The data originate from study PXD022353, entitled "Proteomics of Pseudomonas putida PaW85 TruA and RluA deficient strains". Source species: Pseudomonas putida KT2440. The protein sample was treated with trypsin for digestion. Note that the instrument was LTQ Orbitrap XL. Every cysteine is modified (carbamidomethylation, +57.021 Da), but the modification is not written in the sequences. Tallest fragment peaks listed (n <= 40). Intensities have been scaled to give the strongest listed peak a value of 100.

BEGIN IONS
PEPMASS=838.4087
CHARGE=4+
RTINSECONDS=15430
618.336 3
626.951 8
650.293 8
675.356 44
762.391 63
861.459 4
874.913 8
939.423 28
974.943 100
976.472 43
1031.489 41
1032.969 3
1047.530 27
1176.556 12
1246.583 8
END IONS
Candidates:
#1 MPIAIAHGEGHAEFASEEALLEADVSGCVALR, probable, 90%
Mods: only the fixed ones
Molecular formula: C144H228N40O48S2
Precursor error: -0.4 ppm
Matched intensity: 95%
Bond coverage: 11 of 31
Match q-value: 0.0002
Protein: Phosphoribosylformylglycinamidine synthase (purL, Q88P16)
Stretches of unproven order: M1-E17, C28-R32
Assigned peaks: y5 618.336; b19+++ 650.293; y6 675.356; y7 762.391; y8 861.459; b17++ 874.913; b18++ 939.423; b19++ 974.943; y9 976.472; b20++ 1031.489; y10 1047.530; y11 1176.556